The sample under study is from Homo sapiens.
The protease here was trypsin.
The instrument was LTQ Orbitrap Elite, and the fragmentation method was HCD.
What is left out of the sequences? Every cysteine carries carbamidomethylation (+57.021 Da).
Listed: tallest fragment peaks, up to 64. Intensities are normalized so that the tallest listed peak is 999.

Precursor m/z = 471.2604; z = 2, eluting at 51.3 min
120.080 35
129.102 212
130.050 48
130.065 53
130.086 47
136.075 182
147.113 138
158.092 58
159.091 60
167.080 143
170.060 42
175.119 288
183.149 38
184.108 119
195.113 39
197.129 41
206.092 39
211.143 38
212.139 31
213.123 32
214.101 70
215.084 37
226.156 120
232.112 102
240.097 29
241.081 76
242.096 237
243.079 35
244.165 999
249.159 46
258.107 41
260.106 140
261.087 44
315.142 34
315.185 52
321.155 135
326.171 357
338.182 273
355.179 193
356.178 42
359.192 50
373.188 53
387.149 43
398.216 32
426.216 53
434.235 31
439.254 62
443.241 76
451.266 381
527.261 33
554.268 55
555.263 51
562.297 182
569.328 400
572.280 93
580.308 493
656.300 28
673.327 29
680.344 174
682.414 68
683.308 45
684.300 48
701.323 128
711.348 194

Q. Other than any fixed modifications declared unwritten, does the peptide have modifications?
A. None to report.

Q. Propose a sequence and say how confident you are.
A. QMIPLDPK
Probability correct: 99%

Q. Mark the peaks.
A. 244.165 y2, 569.328 y5, 326.171 internal PLD, 242.096 b2-H2O, 129.102 y1-H2O, 355.179 b3-H2O, 680.344 b6-H2O, 260.106 b2, 147.113 y1, 226.156 y2-H2O, 232.112 a2, 682.414 y6, 439.254 internal IPLD, 373.188 b3, 359.192 y3, 130.086 y1-NH3, 243.079 b2-NH3

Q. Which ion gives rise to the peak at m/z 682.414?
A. What appears at m/z 682.414 is y6, namely the last 6 residues (IPLDPK), charge 1+.

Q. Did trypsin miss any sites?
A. Zero.

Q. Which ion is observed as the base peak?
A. At m/z 244.165: y2, corresponding to the last 2 residues (PK), charge 1+.